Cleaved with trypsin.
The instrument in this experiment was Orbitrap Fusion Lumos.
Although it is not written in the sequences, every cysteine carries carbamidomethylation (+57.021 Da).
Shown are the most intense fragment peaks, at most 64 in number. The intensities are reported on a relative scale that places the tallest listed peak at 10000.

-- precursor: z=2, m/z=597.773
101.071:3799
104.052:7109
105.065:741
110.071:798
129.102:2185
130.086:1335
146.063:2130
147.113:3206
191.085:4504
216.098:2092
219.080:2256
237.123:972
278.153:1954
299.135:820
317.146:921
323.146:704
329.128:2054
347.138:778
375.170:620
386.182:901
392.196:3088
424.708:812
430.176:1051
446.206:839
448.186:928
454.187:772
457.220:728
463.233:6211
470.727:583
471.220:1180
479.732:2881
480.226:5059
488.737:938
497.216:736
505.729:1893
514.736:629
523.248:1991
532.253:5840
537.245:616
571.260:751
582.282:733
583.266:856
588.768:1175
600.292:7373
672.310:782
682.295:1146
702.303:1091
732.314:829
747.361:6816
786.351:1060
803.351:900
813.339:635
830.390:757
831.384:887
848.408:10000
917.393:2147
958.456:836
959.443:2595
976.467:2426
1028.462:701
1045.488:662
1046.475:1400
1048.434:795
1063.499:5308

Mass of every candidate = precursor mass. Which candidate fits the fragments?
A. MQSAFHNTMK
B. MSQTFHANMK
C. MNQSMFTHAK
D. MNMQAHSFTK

B fits best. Count of matched b and y ions: 10 for A, 19 for B, 4 for C and 4 for D.

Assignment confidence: confident, 99%
Identified fragments: 147.113 = y(1), 278.153 = y(2), 392.196 = y(3), 463.233 = y(4), 600.292 = y(5), 747.361 = y(6), 848.408 = y(7), 424.708 = y(7)++, 976.467 = y(8), 488.737 = y(8)++, 1063.499 = y(9), 532.253 = y(9)++, 219.080 = b(2), 347.138 = b(3), 448.186 = b(4), 732.314 = b(6), 803.351 = b(7), 917.393 = b(8), 1048.434 = b(9), 129.102 = y(1)-H2O, 130.086 = y(1)-NH3, 375.170 = y(3)-NH3, 446.206 = y(4)-NH3, 583.266 = y(5)-NH3, 830.390 = y(7)-H2O, 831.384 = y(7)-NH3, 958.456 = y(8)-H2O, 959.443 = y(8)-NH3, 479.732 = y(8)-H2O++, 480.226 = y(8)-NH3++, 1045.488 = y(9)-H2O, 1046.475 = y(9)-NH3, 523.248 = y(9)-H2O++, 329.128 = b(3)-H2O, 430.176 = b(4)-H2O, 191.085 = a(2), 588.768 = prec-H2O++, 216.098 = SQ internal, 299.135 = SQT-H2O internal, 317.146 = SQT internal, 323.146 = HAN internal, 386.182 = TFH internal, 454.187 = HANM internal, 457.220 = TFHA internal, 101.071 = imm Q, 104.052 = imm M, 110.071 = imm H